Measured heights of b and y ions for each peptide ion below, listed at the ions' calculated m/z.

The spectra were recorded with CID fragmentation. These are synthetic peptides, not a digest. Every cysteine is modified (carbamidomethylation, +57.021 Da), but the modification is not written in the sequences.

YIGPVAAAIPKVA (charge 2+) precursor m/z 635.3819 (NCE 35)
189.12 1 y2
277.15 9 b2
299.70 2 y6(2+)
317.22 3 y3
334.18 5 b3
414.27 100 y4
420.27 1 y9(2+)
431.23 25 b4
468.80 9 y10(2+)
497.31 24 y11(2+)
527.36 19 y5
530.30 6 b5
541.32 8 b11(2+)
553.85 5 y12(2+)
590.86 54 b12(2+)
598.39 22 y6
601.33 14 b6
669.43 21 y7
672.37 9 b7
740.47 14 y8
743.41 21 b8
839.53 34 y9
856.49 89 b9
936.59 11 y10
953.55 3 b10
993.61 59 y11
1081.64 4 b11

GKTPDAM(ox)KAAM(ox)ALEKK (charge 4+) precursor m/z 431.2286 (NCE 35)
138.11 4 y2(2+)
147.11 2 y1
186.12 13 b2
269.49 2 y7(3+)
275.21 5 y2
287.17 5 b3
335.86 1 y9(3+)
359.17 1 b7(2+)
368.21 1 y6(2+)
378.85 3 b11(3+)
384.88 2 y10(3+)
402.53 3 b12(3+)
403.73 2 y7(2+)
404.25 9 y3
408.55 71 y11(3+)
423.21 8 b8(2+)
439.24 3 y8(2+)
446.90 2 y12(3+)
479.25 45 y13(3+)
494.25 3 b10(2+)
499.25 12 b5
503.29 6 y9(2+)
512.93 100 y14(3+)
517.33 4 y4
525.93 4 b15(3+)
567.77 2 b11(2+)
576.81 4 y10(2+)
588.37 5 y5
603.29 9 b12(2+)
612.33 4 y11(2+)
659.83 1 b13(2+)
669.84 5 y12(2+)
718.37 3 y13(2+)
724.35 9 b14(2+)

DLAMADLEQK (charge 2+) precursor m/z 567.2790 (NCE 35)
229.12 36 b2
275.17 5 y2
300.16 55 b3
404.21 21 y3
417.70 3 y7(2+)
431.20 30 b4
453.22 28 y8(2+)
502.23 29 b5
509.77 3 y9(2+)
517.30 11 y4
617.26 16 b6
632.33 41 y5
703.36 100 y6
730.34 18 b7
834.40 76 y7
859.39 11 b8
905.44 83 y8
987.45 14 b9

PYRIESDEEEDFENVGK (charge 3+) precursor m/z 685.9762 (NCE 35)
204.13 10 y2
261.12 4 b2
303.20 10 y3
330.18 8 b5(2+)
347.18 7 y6(2+)
373.70 10 b6(2+)
404.70 5 y7(2+)
417.22 49 b3
431.21 71 b7(2+)
469.22 7 y8(2+)
495.73 45 b8(2+)
530.31 14 b4
533.74 6 y9(2+)
546.29 58 y5
560.25 100 b9(2+)
598.26 12 y10(2+)
624.77 77 b10(2+)
655.77 19 y11(2+)
659.35 51 b5
693.36 38 y6
699.29 8 y12(2+)
746.38 17 b6
755.82 16 b12(2+)
763.81 9 y13(2+)
808.38 98 y7
820.34 36 b13(2+)
861.41 31 b7
877.36 44 b14(2+)
898.40 10 y15(2+)
926.90 38 b15(2+)
937.43 68 y8
955.41 21 b16(2+)
979.93 8 y16(2+)
990.45 30 b8
1066.47 24 y9
1119.50 22 b9
1195.51 8 y10
1248.54 7 b10
1363.56 4 b11
1397.57 2 y12

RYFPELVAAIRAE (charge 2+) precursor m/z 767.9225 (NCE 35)
320.17 3 b2
365.22 1 y7(2+)
375.20 4 y3
403.71 5 b6(2+)
421.76 3 y8(2+)
453.25 15 b7(2+)
467.24 12 b3
488.28 9 y4
488.77 20 b8(2+)
524.28 5 b9(2+)
534.81 5 y10(2+)
559.32 10 y5
564.29 4 b4
580.83 3 b10(2+)
608.34 4 y11(2+)
630.36 22 y6
658.88 100 b11(2+)
689.87 3 y12(2+)
693.34 53 b5
694.40 71 b12(2+)
729.43 15 y7
806.42 23 b6
842.51 62 y8
905.49 34 b7
971.55 6 y9
976.53 35 b8
1047.56 54 b9
1068.60 67 y10
1160.65 24 b10
1215.67 36 y11
1378.74 45 y12